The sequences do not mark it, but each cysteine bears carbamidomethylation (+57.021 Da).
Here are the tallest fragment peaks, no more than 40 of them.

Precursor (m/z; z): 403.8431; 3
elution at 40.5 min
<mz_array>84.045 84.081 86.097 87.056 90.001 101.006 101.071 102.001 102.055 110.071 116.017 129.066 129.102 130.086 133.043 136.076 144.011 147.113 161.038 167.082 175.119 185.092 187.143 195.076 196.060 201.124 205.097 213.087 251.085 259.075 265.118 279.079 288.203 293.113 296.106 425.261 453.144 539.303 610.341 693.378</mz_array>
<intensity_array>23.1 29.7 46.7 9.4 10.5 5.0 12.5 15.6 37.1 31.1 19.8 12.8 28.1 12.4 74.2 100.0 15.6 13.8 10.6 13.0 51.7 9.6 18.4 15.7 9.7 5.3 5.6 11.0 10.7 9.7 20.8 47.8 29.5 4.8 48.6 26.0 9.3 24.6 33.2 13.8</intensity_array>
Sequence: CYEM(+15.99)ANHLR
Estimated probability: 99%
Mods: oxidation on M4; Calculated monoisotopic mass: 1208.5067 Da; Backbone bonds with an ion: 6 of 8; Taxon: Taeniopygia guttata
Peak annotations:
y1	175.119
y2	288.203
y3	425.261
y4	539.303
y5	610.341
b3	453.144
y6-CH4SO	693.378
a1	133.043
a2	296.106
int(YE-CO)	265.118
int(YE)	293.113
Imm-E-H2O	84.045
Imm-L/I	86.097
Imm-N	87.056
Imm-E	102.055
Imm-H	110.071
Imm-Y	136.076

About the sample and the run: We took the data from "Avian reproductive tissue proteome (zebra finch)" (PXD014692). The sample was prepared from Taeniopygia guttata. Recorded for this sample: run type: fraction series; extract: RIPA buffer protein extract, SDS-PAGE in-gel tryptic digest. For digestion, trypsin was used. Acquisition details: instrument Q Exactive, fragmentation HCD.